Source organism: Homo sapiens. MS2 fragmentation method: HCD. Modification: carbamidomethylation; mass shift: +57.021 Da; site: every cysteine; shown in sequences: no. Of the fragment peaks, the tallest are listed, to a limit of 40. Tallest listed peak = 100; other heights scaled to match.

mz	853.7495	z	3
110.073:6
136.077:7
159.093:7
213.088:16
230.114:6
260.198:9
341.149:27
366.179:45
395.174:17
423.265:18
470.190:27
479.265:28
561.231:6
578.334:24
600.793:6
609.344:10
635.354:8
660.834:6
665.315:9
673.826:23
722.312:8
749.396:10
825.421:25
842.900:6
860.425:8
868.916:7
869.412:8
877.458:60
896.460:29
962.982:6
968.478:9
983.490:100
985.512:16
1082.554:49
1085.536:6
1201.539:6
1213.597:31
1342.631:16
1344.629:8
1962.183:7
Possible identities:
#1 IDHIVGNQPDQEMVSASEWYLK [99%]
Mods: none
Precursor mass error: +6.1 ppm
Explained intensity: 83%
Bond coverage: 15 of 21
Organism: Homo sapiens
Peak assignments: 110.073 is imm. H, 136.077 is imm. Y, 159.093 is imm. W, 213.088 is internal PD, 260.198 is y2, 341.149 is internal QPD, 366.179 is b3, 423.265 is y3, 470.190 is internal PDQE, 479.265 is b4, 578.334 is b5, 600.793 is b11-17^2, 609.344 is y4, 635.354 is b6, 665.315 is b12-17^2, 673.826 is b12^2, 749.396 is b7, 825.421 is y6, 860.425 is b8-17, 877.458 is b8, 896.460 is y7, 983.490 is y8, 1082.554 is y9, 1213.597 is y10, 1342.631 is y11